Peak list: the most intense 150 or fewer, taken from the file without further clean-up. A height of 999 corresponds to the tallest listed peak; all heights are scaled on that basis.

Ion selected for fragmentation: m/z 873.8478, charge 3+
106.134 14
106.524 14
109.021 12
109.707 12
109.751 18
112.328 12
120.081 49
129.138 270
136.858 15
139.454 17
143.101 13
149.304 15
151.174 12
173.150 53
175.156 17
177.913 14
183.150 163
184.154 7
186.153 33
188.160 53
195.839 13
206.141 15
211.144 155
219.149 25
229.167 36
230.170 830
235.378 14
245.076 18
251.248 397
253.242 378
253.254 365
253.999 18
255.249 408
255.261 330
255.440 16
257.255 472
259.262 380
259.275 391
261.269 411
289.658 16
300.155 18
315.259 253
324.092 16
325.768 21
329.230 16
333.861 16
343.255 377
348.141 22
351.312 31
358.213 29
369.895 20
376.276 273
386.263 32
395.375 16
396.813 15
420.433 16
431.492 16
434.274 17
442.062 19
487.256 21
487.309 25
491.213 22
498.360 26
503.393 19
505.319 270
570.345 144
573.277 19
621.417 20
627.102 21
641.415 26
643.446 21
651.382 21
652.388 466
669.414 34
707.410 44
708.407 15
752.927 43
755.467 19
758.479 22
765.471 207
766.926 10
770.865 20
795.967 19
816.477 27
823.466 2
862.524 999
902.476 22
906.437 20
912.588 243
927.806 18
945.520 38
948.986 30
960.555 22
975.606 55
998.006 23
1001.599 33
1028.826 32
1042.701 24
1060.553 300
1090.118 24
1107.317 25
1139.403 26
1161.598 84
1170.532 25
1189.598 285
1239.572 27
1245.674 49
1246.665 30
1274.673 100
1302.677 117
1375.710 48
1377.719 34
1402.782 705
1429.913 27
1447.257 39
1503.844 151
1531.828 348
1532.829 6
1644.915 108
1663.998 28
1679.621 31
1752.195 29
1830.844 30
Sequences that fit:
- [+229.1629]-IPK[+229.1629]DVFEDELIPLFEK[+229.1629], 99%
Formula: C116[13C]12H202N21[15N]3O33
Monoisotopic mass: 2618.5180 Da
Mass error: +1.4 ppm
Intensity explained: 42%
Cleavages seen: 9 of 15
Precursor neutral mass: 2618.522 Da
Annotation:
imm F 120.081
reporter ion 129.138
intact tag 230.170
a1 315.259
b1 343.255
int(PLF) 358.213
y1 376.276
int(PLFE) 487.256
y2-H2O 487.309
int(DVFE) 491.213
y2 505.319
int(PK[+229.1629]D) 570.345
y3 652.388
int(PK[+229.1629]DV) 669.414
y4 765.471
int(PK[+229.1629]DVF) 816.477
y5 862.524
b4 912.588
int(PK[+229.1629]DVFE) 945.520
y6 975.606
a9 1503.844
b9 1531.828
b9 iso1 1532.829
b10 1644.915

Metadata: The sample under study is from Mytilus galloprovincialis. Sample details: material: oocytes; multiplexed conditions: seawater control, DMSO 1.5 M, ethylene glycol 1.5 M, each cryoprotectant with flash freezing or monitored slow freezing; fraction: 6. Proteolysis: trypsin. For these measurements the instrument was LTQ Orbitrap Elite.